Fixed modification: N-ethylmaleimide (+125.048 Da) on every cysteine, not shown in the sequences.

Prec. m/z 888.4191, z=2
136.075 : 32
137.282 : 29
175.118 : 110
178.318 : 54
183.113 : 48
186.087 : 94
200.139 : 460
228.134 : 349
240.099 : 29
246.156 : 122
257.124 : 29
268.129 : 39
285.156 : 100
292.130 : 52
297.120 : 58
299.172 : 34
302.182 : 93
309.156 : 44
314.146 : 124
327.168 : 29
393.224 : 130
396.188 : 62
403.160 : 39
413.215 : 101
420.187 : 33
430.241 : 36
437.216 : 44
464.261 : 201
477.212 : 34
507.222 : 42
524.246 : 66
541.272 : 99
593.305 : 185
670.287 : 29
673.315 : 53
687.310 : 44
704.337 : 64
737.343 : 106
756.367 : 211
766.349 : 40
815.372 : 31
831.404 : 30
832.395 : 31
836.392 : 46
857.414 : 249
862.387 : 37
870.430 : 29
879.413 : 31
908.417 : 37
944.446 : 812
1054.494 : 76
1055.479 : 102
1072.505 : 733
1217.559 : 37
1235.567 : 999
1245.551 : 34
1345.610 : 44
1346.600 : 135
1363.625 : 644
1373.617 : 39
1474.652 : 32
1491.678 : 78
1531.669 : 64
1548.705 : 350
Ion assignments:
m/z 136.08: Y immonium
m/z 175.12: y1
m/z 186.09: internal-GQ
m/z 200.14: a2
m/z 228.13: b2
m/z 246.16: y2
m/z 257.12: internal-QQ
m/z 268.13: b3-17
m/z 285.16: b3
m/z 292.13: internal-QY
m/z 299.17: internal-LGQ
m/z 314.15: internal-GQQ
m/z 393.22: y3
m/z 396.19: b4-17
m/z 413.22: b4
m/z 420.19: internal-QQY
m/z 464.26: y4
m/z 477.21: internal-GQQY
m/z 507.22: internal-QYQS
m/z 524.25: b5-17
m/z 541.27: b5
m/z 593.31: y5
m/z 673.32: y11-18^2+
m/z 687.31: b6-17
m/z 704.34: b6
m/z 737.34: y12-18^2+
m/z 756.37: y6
m/z 766.35: y13-17^2+
m/z 815.37: b7-17
m/z 831.40: y14^2+
m/z 832.40: b7
m/z 857.41: y7
m/z 879.41: p-18^2+
m/z 944.45: y8
m/z 1054.49: y9-18
m/z 1055.48: y9-17
m/z 1072.51: y9
m/z 1217.56: y10-18
m/z 1235.57: y10
m/z 1345.61: y11-18
m/z 1346.60: y11-17
m/z 1363.63: y11
m/z 1474.65: y12-17
m/z 1491.68: y12
m/z 1531.67: y13-17
m/z 1548.71: y13
Match: NLGQQYQSTYEAFAR [0.99]
PTMs: none
Molecular formula: C78H114N22O26
Monoisotopic mass: 1774.8275 Da
Precursor mass error: -2.1 ppm
Bonds covered: 14 of 14
Measured neutral mass: 1774.824 Da
Residues whose order the peaks leave open: none

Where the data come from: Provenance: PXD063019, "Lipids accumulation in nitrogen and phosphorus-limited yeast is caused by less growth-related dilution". Species listed for the study: Yarrowia lipolytica and Rhodotorula toruloides. Sample conditions: strain: IFO0880; material: cells; method: label-free data-dependent acquisition, Orbitrap Fusion Lumos. Proteins were cut into peptides with trypsin. Spectra were acquired by HCD fragmentation.